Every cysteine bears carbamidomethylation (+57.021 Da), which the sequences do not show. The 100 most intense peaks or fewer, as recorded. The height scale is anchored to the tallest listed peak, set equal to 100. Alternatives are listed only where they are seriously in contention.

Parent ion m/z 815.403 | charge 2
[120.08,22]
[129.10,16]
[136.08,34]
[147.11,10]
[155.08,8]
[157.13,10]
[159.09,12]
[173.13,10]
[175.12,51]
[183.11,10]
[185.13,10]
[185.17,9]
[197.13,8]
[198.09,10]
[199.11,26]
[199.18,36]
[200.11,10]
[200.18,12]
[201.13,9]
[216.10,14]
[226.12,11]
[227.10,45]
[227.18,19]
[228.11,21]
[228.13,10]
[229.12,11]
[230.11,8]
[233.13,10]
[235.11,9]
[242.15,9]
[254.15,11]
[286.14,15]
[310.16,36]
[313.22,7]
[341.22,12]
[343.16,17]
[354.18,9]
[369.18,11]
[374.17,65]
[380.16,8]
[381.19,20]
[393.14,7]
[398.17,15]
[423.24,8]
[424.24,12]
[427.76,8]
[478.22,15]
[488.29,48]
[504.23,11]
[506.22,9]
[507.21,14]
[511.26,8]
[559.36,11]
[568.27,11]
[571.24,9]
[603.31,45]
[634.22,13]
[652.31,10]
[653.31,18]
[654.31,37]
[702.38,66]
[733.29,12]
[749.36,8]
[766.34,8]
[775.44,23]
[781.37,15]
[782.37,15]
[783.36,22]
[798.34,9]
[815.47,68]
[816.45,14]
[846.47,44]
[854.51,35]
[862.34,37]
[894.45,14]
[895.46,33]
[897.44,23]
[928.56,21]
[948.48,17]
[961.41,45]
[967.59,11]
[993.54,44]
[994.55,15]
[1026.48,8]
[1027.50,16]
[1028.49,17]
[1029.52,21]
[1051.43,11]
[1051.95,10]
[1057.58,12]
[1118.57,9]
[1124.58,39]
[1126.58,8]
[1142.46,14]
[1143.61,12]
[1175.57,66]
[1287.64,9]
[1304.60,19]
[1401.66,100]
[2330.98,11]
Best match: GGIDYMFASESIALR [99%]
Modifications: none; Chemical formula: C72H112N18O23S; Intensity explained: 16%; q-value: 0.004; Protein: Amidophosphoribosyltransferase (SMACR_04380, A0A8S8ZJQ4); Precursor neutral mass: 1628.791 Da
Ion assignments: 120.08 -> imm F | 136.08 -> imm Y | 175.12 -> y1 | 228.13 -> b3 | 343.16 -> b4 | 506.22 -> b5 | 559.36 -> y5 | 775.44 -> y7 | 846.47 -> y8 | 993.54 -> y9 | 1124.58 -> y10 | 1287.64 -> y11

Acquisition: Sample origin: Sordaria macrospora. Conditions of this sample: material: mycelium; medium: Sordaria Westergaard's medium with 50 nM biotin and 40 mg/L arginine; time: 4 days growth; treatment: biotin boost 10 µM, 30 min; extract: biotin affinity purification (Strep-Tactin). The proteins had been digested by trypsin. The mass spectrometer used for acquisition was Q Exactive HF. Processing: isotope clusters collapsed and converted to charge 1; other peaks left as measured.